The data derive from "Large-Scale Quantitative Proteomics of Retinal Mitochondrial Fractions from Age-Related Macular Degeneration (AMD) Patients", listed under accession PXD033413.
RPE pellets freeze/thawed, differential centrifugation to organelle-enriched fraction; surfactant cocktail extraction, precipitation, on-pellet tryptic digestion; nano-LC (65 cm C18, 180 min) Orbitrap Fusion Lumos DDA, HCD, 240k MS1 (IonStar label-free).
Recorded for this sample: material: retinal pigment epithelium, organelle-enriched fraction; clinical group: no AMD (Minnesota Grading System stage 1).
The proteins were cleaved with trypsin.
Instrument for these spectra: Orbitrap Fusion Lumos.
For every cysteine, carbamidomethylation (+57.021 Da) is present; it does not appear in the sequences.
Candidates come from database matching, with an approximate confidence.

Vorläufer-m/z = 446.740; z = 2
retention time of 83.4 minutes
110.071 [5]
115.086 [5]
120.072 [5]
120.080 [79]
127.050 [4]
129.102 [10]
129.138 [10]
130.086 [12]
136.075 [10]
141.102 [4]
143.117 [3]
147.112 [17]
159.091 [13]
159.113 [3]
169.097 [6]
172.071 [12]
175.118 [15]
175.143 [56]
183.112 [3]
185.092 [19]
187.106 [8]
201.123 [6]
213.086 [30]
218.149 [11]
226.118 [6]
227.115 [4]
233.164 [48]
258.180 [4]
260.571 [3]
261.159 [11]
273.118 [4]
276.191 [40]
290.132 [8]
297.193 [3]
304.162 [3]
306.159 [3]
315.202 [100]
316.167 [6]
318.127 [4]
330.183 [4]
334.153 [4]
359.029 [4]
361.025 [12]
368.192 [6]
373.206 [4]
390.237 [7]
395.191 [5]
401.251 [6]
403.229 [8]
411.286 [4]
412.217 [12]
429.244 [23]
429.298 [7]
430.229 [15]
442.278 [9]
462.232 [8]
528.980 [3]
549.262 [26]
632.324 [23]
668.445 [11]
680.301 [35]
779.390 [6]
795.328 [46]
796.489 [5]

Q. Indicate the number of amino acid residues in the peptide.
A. 7 amino acid residues.

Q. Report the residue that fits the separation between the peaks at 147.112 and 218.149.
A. Taking the difference yields 71.037, in agreement with alanine (A), residue mass 71.037.

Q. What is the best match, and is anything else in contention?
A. {"LFWMPAK": 0.98}

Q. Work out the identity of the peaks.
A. y3 (315.202) | Imm-F (120.080) | a2 (233.164) | y5 (632.324) | y1 (147.112) | Imm-W (159.091) | y1-NH3 (130.086) | y2 (218.149) | b2 (261.159) | y1-H2O (129.102) | y6 (779.390) | y2-NH3 (201.123) | y3-H2O (297.193)

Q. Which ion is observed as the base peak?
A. Identity of m/z 315.202: y3 - the last 3 residues (PAK), charge 1+.

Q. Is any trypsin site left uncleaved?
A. No, none.

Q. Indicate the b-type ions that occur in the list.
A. b2.